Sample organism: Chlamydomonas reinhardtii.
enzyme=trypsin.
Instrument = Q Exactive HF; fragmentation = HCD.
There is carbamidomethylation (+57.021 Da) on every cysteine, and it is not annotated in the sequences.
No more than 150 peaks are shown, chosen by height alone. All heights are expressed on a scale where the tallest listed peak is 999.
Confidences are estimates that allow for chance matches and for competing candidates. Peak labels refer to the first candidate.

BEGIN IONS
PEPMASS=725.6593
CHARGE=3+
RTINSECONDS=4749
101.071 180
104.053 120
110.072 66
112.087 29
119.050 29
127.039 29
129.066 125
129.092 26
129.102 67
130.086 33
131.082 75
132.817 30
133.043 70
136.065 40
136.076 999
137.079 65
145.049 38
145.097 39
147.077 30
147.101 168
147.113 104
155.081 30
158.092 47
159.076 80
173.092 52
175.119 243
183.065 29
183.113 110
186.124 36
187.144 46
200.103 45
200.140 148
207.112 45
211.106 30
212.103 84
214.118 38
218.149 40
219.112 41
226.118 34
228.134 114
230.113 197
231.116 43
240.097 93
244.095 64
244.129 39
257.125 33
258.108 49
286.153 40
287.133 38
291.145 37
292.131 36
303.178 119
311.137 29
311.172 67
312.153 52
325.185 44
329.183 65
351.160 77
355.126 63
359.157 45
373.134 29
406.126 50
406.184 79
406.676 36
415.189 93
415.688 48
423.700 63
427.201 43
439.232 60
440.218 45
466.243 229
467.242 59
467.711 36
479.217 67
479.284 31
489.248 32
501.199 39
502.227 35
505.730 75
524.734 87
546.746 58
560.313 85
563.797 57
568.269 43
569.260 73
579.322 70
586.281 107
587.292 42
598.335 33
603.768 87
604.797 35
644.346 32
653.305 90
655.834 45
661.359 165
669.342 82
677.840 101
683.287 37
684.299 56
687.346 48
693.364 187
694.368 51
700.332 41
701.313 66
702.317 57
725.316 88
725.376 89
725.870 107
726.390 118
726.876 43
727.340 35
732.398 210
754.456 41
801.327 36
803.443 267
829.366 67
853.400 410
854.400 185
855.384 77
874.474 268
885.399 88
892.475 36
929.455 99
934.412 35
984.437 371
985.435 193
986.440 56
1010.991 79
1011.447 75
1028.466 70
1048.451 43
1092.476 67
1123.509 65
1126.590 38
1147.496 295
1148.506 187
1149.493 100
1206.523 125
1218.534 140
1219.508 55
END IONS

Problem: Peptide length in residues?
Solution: 17 residues.

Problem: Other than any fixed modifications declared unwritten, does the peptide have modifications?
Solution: No, nothing to report.

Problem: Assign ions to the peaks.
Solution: 175.119 [y1] | 303.178 [y2] | 466.243 [y3] | 579.322 [y4] | 693.364 [y5] | 853.400 [y6] | 427.201 [y6++] | 984.437 [y7] | 1147.496 [y8] | 1218.534 [y9] | 228.134 [b2] | 329.183 [b3] | 586.281 [b5] | 701.313 [b6] | 829.366 [b7] | 1028.466 [b9] | 158.092 [y1-NH3] | 286.153 [y2-NH3] | 211.106 [b2-NH3] | 311.172 [b3-H2O] | 312.153 [b3-NH3] | 439.232 [b4-H2O] | 440.218 [b4-NH3] | 568.269 [b5-H2O] | 569.260 [b5-NH3] | 683.287 [b6-H2O] | 1011.447 [b9-NH3] | 101.071 [a1] | 200.140 [a2] | 200.103 [int. QA] | 212.103 [int. TQ-H2O] | 230.113 [int. TQ] | 240.097 [int. QE-H2O] | 244.095 [int. DQ] | 257.125 [int. QQ] | 258.108 [int. QE] | 292.131 [int. YQ] | 355.126 [int. QED-H2O] | 359.157 [int. TQE] | 373.134 [int. QED] | 104.053 [Imm-M] | 112.087 [Imm-R-NH3] | 133.043 [Imm-C(cam)] | 136.076 [Imm-Y] | 137.079 [Imm-Y iso1] | 231.116 [int. TQ iso1] | 467.242 [y3 iso1] | 694.368 [y5 iso1] | 702.317 [b6 iso1] | 854.400 [y6 iso1] | 985.435 [y7 iso1] | 986.440 [y7 iso2] | 1148.506 [y8 iso1]

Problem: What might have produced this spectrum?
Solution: QVTQEDQQAYMCNLYQR
Confidence in the match: firm, 99%

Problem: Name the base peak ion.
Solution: Ion Imm-Y is the peak at m/z 136.076: the immonium ion of tyrosine.

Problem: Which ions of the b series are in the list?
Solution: b2, b3, b5, b6, b7 and b9.